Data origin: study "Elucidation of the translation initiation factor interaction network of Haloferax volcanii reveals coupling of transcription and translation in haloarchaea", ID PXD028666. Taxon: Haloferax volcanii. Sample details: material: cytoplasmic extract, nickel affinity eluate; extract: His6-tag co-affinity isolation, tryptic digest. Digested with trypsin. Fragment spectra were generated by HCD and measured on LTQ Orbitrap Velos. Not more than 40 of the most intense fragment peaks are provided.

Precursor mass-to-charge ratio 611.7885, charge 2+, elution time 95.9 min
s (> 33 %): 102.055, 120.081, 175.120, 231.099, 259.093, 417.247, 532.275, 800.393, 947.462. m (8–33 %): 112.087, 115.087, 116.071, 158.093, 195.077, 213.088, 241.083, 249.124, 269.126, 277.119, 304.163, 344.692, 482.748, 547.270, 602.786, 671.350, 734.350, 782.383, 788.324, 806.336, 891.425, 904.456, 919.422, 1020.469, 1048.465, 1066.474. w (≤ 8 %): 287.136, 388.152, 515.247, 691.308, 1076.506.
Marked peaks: 175.120: y1 +R | 304.163: y2 +E | 417.247: y3 +L | 532.275: y4 +D | 344.692: y5^2+ +R | 482.748: y7^2+ +FE | 547.270: y8^2+ +E | 259.093: b2 +EE | 691.308: b5 +FER | 806.336: b6 +D | 919.422: b7 +L | 1048.465: b8 +E | 158.093: y1-17 | 287.136: y2-17 | 515.247: y4-17 | 671.350: y5-17 | 800.393: y6-17 | 947.462: y7-17 | 1076.506: y8-17 | 241.083: b2-18 | 388.152: b3-18 | 788.324: b6-18 | 102.055: a1 | 231.099: a2 | 891.425: a7 | 1020.469: a8 | 602.786: p-18^2+ | 249.124: EF-28 internal | 277.119: EF internal | 112.087: R-17 immonium | 120.081: F immonium
Shortlist:
- EEFERDLER, probability 0.99
Modified residues: none; Calculated mass: 1221.5626 Da; Share of listed intensity explained: 89%; Bond coverage: 7 of 8; Cleavage: one end was not made by the enzyme; Order taken from the database: F3-E4